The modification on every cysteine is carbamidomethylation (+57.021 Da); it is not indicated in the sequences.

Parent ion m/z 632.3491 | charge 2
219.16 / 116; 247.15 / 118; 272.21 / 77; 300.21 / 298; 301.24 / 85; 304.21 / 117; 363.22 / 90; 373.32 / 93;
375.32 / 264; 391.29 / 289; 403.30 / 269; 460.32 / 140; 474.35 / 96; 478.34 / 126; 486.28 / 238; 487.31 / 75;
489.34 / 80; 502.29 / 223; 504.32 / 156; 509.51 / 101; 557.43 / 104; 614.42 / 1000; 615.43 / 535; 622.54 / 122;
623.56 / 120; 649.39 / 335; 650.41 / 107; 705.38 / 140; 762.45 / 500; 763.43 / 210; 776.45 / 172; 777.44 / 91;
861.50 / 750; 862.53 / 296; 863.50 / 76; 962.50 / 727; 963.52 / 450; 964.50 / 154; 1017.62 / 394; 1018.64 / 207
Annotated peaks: 219.16 -> a2, 247.15 -> b2, 304.21 -> b3, 375.32 -> y3, 403.30 -> b4, 474.35 -> a5, 489.34 -> y4, 502.29 -> b5, 509.51 -> y9²⁺, 649.39 -> y5, 650.41 -> y5+i, 762.45 -> y6, 763.43 -> y6+i, 861.50 -> y7, 862.53 -> y7+i, 1017.62 -> y9, 1018.64 -> y9+i
Plausible peptides:
1) FVGVVLCNSLR (very strong)
Modified residues: only the fixed ones
Monoisotopic mass: 1262.6805 Da
Precursor error: +2.5 ppm
Protein: Fibronectin type III domain-containing protein 1 (FNDC1, Q4ZHG4)
Protein positions: 1795-1805
Observed mass: 1262.684 Da
Order not fixed by the main ion series: F1-V2, S9-R11

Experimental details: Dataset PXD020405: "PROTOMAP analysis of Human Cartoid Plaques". Taxonomy: Homo sapiens. The sample: material: carotid atherosclerotic plaque tissue; clinical group: carotid atherosclerosis; method: SDS-PAGE in-gel tryptic digest, label-free LC-MS/MS; fraction: gel band 1. Enzyme: trypsin. Tandem mass spectra were obtained by CID. Fragment m/z values are accurate only to about 0.5.